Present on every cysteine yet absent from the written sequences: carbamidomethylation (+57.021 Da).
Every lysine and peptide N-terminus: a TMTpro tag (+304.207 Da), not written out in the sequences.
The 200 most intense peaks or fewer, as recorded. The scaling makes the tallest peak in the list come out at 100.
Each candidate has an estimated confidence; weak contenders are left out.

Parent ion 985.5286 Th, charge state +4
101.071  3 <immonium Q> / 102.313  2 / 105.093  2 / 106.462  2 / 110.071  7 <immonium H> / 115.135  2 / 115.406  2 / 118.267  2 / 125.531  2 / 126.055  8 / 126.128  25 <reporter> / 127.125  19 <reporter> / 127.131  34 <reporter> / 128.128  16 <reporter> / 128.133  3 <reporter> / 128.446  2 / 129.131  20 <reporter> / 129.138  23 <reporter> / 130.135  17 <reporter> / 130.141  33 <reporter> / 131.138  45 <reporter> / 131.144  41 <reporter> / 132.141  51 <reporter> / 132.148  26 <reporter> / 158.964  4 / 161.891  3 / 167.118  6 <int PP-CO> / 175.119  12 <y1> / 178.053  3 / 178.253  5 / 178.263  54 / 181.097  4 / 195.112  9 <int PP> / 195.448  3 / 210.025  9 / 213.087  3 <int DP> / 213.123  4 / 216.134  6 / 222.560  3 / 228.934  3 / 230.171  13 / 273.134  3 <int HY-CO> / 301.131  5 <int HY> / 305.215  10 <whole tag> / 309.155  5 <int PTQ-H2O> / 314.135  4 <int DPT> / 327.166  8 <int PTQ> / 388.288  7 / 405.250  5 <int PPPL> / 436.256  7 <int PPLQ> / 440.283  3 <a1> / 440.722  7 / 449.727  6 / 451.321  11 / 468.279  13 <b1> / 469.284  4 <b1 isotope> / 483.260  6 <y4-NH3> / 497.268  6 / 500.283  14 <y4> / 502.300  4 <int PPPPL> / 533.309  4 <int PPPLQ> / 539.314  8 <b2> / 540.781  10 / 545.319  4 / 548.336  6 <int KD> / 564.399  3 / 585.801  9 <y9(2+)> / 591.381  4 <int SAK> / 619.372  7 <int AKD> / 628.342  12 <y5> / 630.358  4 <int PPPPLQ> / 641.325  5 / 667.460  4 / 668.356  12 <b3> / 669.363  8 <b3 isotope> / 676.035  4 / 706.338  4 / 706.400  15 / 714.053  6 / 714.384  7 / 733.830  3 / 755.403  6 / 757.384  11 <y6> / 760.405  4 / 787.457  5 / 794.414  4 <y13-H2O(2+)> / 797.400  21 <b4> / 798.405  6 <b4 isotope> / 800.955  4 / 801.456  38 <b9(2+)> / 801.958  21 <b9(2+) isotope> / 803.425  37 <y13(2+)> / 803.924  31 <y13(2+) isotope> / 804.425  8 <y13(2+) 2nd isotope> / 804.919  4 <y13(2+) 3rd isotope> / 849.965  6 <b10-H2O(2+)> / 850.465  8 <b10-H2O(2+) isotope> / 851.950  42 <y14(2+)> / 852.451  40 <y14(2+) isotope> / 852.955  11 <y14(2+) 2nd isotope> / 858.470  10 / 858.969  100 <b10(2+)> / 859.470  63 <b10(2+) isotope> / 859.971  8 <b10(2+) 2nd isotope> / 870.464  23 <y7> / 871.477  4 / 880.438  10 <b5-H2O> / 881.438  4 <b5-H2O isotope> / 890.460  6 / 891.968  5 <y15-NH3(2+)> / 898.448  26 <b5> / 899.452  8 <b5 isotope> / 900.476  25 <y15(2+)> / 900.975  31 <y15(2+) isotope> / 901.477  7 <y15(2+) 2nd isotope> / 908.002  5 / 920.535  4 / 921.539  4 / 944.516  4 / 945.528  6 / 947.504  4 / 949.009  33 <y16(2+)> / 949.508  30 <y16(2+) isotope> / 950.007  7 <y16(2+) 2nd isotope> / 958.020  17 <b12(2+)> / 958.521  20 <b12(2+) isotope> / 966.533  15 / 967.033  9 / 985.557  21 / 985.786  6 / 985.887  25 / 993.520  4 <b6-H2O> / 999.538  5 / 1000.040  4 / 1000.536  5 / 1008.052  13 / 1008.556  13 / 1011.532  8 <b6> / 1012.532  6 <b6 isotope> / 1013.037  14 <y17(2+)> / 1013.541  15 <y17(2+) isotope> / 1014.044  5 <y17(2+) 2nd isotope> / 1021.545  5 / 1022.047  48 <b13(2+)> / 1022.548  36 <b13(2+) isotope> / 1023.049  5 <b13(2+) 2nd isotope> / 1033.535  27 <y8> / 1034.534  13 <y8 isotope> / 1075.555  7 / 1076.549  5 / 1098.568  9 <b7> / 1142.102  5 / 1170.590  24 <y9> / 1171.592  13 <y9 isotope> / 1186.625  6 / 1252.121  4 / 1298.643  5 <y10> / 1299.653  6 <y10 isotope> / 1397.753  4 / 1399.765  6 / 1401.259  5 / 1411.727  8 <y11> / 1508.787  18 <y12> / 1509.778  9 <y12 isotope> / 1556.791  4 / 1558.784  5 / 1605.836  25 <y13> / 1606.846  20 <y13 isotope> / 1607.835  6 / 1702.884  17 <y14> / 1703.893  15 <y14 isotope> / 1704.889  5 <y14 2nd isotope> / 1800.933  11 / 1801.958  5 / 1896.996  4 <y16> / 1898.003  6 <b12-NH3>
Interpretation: YAEETLSAKDPTQPPPPPLQHYLEQPVER
Confidence: 99%
PTMs: only the fixed ones
Theoretical neutral mass: 3938.0711 Da
Precursor error: +3.6 ppm
Matched intensity: 76%
Bonds covered: 24 of 28
Protein match: Obscurin (Obscn, A2AAJ9)
Species: Mus musculus
Measured neutral mass: 3938.085 Da
Stretches of unproven order: A8-K9, P11-T12, P26-E28

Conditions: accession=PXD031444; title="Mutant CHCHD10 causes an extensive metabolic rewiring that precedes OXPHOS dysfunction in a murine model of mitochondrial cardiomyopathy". The sample originates from Mus musculus. Protease used: trypsin. Which instrument and fragmentation? Orbitrap Fusion Lumos and HCD.